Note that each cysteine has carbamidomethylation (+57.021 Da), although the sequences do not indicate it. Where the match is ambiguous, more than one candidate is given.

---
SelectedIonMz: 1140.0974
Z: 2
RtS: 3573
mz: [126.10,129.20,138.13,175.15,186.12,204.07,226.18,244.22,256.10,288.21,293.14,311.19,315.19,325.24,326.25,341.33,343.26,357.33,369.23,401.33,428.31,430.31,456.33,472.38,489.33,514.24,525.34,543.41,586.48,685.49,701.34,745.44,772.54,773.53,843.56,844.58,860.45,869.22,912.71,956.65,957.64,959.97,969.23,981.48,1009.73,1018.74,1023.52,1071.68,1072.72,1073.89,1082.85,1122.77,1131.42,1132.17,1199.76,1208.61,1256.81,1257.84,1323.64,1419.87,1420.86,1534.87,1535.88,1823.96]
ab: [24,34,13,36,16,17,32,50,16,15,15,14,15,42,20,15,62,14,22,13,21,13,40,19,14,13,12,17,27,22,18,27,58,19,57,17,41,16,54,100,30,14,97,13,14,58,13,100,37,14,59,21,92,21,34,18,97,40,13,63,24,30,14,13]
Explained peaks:
175.15 → y(1) +R
288.21 → y(2) +L
401.33 → y(3) +L
472.38 → y(4) +A
586.48 → y(5) +N
685.49 → y(6) +V
772.54 → y(7) +S
843.56 → y(8) +A
956.65 → y(9) +L
1071.68 → y(10) +D
1199.76 → y(11) +K
1256.81 → y(12) +G
1419.87 → y(13) +Y
1534.87 → y(14) +D
869.22 → y(16) 2+ +SD
1823.96 → y(17) +S
912.71 → y(17) 2+
969.23 → y(18) 2+ +L
1018.74 → y(19) 2+ +V
1082.85 → y(20) 2+ +K
244.22 → b(2) +DK
343.26 → b(3) +V
456.33 → b(4) +L
543.41 → b(5) +S
745.44 → b(7) +SD
860.45 → b(8) +D
1023.52 → b(9) +Y
1208.61 → b(11) +GK
1323.64 → b(12) +D
1009.73 → y(19)-H2O 2+
226.18 → b(2)-H2O
325.24 → b(3)-H2O
525.34 → b(5)-H2O
315.19 → a(3)
428.31 → a(4)
1131.42 → precursor-H2O 2+
773.53 → y(7) 13C
844.58 → y(8) 13C
957.64 → y(9) 13C
1072.72 → y(10) 13C
1257.84 → y(12) 13C
1420.86 → y(13) 13C
1535.88 → y(14) 13C
Match: DKVLSSDDYGKDLASVNALLR - 99%
Calculated monoisotopic mass: 2278.1805 Da
Error: -0.1 ppm
Bonds covered: 19 of 20
From protein: Spectrin alpha chain (A0A913XIN2)
Organism: Exaiptasia diaphana
Observed mass: 2278.180 Da

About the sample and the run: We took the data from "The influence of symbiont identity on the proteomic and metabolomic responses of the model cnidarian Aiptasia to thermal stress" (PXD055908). Material from Exaiptasia diaphana was analysed. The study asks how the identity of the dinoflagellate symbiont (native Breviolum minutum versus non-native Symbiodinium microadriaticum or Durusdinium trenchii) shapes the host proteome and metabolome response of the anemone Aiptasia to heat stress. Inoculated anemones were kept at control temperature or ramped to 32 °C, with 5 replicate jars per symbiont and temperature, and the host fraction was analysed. Recorded for this sample: material: host tissue fraction (symbionts removed). Proteins were subjected to digestion with trypsin. For these measurements the instrument was Orbitrap Fusion Lumos and fragmentation was done by HCD. Fragment m/z values are accurate only to about 0.5.